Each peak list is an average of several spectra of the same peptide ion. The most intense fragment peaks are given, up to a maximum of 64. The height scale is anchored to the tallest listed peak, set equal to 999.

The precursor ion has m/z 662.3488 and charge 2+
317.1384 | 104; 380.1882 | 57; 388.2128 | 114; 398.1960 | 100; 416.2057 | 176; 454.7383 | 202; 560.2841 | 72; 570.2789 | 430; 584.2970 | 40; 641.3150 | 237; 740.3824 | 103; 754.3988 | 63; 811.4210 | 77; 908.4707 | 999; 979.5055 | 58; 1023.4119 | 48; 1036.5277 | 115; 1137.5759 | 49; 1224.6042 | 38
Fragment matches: b11 = 908.4707 | y6 = 570.2789 | y7 = 641.3150 | y10++ = 454.7383 | b5 = 416.2057 | y12 = 1036.5277 | a5 = 388.2128 | internal STGA = 317.1384 | y8 = 740.3824 | b5-H2O = 398.1960 | y9 = 811.4210 | y13-H2O++ = 560.2841 | b9 = 754.3988 | y11 = 979.5055 | y13 = 1137.5759 | b7 = 584.2970 | y14 = 1224.6042
Candidate sequences:
1. VSTGAPAVAPGPGDK (confidence 99%)
PTMs: none
Elemental formula: C57H94N16O20
Theoretical neutral mass: 1322.6830 Da
Explained intensity: 97%
Order taken from the database: P10-G11, P12-K15

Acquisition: The biological material was derived from Zea mays. Fragmented using CID.